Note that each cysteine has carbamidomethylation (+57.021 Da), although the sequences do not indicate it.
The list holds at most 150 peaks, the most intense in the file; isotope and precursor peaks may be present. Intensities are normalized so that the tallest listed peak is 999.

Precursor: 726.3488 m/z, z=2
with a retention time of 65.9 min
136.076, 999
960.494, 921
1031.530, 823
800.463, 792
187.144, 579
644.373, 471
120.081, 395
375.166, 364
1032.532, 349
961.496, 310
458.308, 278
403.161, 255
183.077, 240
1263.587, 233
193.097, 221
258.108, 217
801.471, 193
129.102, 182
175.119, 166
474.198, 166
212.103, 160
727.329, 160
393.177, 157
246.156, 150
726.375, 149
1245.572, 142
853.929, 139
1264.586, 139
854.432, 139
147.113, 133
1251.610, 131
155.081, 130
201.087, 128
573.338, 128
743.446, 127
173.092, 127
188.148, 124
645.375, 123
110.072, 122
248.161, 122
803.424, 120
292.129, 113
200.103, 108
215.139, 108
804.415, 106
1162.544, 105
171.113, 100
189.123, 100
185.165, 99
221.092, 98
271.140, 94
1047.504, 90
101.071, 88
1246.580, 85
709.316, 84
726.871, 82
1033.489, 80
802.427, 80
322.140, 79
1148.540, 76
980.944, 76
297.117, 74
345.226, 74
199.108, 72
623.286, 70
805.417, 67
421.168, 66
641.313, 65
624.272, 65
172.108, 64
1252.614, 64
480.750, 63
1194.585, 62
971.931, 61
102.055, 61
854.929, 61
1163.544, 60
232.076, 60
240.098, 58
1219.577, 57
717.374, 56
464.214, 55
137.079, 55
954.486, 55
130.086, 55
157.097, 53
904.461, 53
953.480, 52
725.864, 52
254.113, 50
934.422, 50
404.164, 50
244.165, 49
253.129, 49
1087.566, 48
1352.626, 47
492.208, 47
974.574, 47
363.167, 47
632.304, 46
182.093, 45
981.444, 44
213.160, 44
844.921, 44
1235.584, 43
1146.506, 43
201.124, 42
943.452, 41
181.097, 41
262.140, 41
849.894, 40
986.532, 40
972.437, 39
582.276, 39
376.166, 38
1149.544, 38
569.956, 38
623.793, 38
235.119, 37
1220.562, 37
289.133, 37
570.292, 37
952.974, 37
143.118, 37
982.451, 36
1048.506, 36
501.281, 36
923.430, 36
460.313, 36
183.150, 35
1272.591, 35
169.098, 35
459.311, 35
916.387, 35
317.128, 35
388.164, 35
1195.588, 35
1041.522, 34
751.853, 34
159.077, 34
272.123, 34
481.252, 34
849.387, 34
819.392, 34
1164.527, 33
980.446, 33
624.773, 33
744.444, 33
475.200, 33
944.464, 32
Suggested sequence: EAGYACGVGELVAR, 0.99
Chemical formula: C61H98N18O21S
Matched intensity: 54%
Bond coverage: 11 of 13
Protein match: Orotidine 5'-phosphate decarboxylase (pyrF, A0A3G8M319)
Position in protein: 126-139
Observed mass: 1450.683 Da
Termini: one end was not made by the enzyme
Order not shown by the fragments: E1-A2, G9-E10
Interpreted peaks: imm. Y = 136.076, y(9) = 960.494, y(10) = 1031.530, y(8) = 800.463, y(6) = 644.373, y(10) iso1 = 1032.532, y(9) iso1 = 961.496, y(4) = 458.308, b(4)-H2O = 403.161, b(2)-H2O = 183.077, internal-GY-CO = 193.097, b(3) = 258.108, y(8) iso1 = 801.471, internal-GV-CO = 129.102, y(1) = 175.119, b(5)-H2O = 474.198, a(4) = 393.177, y(2) = 246.156, y(12) = 1251.610, b(2) = 201.087, y(7) = 743.446, a(2) = 173.092, y(6) iso1 = 645.375, internal-AGY = 292.129, internal-VA = 171.113, internal-LV-CO = 185.165, internal-GY = 221.092, y(3) = 345.226, b(4) = 421.168, y(12) iso1 = 1252.614, y(9)++ = 480.750, y(11) = 1194.585, a(1) = 102.055, internal-AC = 232.076, b(3)-H2O = 240.098, a(5) = 464.214, imm. Y iso1 = 137.079, internal-GV = 157.097, b(4)-H2O iso1 = 404.164, b(5) = 492.208, internal-AGYA = 363.167, internal-LV = 213.160, internal-VA-CO = 143.118, y(4) iso1 = 459.311, internal-CGV = 317.128, internal-ACGV = 388.164, y(11) iso1 = 1195.588, y(9)++ iso1 = 481.252, y(7) iso1 = 744.444, b(5)-H2O iso1 = 475.200

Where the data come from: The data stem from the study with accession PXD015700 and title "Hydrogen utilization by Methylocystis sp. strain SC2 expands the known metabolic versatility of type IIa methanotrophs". Sample source (organism): Methylocystis hydrogenophila. Cell pellets lysed by sonication in 2% sodium deoxycholate with TCEP at 95 °C, alkylated with iodoacetamide, digested with LysC and trypsin, SDC removed with TFA, C18 desalted; label-free LC-MS/MS on Q Exactive. Sample conditions: strain: SC2; material: cells. The protease here was trypsin. For these measurements the instrument was Q Exactive.